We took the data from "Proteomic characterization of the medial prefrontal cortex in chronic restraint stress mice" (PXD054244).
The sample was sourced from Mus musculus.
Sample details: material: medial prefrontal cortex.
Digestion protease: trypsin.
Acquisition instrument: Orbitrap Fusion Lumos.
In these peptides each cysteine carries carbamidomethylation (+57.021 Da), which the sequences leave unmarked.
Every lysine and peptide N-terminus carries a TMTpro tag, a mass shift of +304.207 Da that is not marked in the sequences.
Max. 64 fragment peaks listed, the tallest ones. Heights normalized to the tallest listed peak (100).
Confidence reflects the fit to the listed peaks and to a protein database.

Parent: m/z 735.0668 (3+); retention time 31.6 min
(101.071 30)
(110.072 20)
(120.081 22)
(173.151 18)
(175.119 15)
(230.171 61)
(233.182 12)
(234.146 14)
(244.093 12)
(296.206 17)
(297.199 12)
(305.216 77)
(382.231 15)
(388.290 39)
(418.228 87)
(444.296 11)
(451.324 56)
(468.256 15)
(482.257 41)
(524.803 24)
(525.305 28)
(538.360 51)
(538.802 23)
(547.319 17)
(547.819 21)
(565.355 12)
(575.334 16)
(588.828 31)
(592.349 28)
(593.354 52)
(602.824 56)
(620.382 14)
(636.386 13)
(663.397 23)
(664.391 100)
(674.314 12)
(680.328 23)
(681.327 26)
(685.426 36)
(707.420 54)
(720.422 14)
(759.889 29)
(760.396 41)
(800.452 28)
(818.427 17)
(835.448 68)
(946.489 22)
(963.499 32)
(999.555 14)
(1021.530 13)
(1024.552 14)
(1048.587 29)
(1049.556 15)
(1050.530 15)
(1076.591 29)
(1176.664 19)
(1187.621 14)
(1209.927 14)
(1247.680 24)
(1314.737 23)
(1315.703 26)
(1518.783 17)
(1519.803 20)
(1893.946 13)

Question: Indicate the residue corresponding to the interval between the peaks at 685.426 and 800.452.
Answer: A difference of 115.026 is observed; it matches aspartate (D), residue mass 115.027.

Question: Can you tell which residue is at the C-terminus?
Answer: Lysine (K).

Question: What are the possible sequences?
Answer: RMQDQLQAQDFSK
Chance of being right: 99%

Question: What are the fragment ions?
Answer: Imm-Q 101.071 | Imm-F 120.081 | intact tag 305.216 | b4(2+) 418.228 | y1 451.324 | b5(2+) 482.257 | y2 538.360 | b6(2+) 538.802 | b2-NH3 575.334 | b2 592.349 | b7(2+) 602.824 | y3 685.426 | b3 720.422 | b10(2+) 759.889 | b10(2+)+i 760.396 | y4 800.452 | b4-NH3 818.427 | b4 835.448 | b5-NH3 946.489 | b5 963.499 | y6 999.555 | b6 1076.591 | b7-NH3 1187.621 | b10 1518.783

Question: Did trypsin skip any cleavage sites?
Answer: n = 1; after R1.

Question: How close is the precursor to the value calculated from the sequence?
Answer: Theoretical m/z 735.0644; mass error +3.3 ppm.

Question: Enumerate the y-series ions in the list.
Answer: y1, y2, y3, y4 and y6.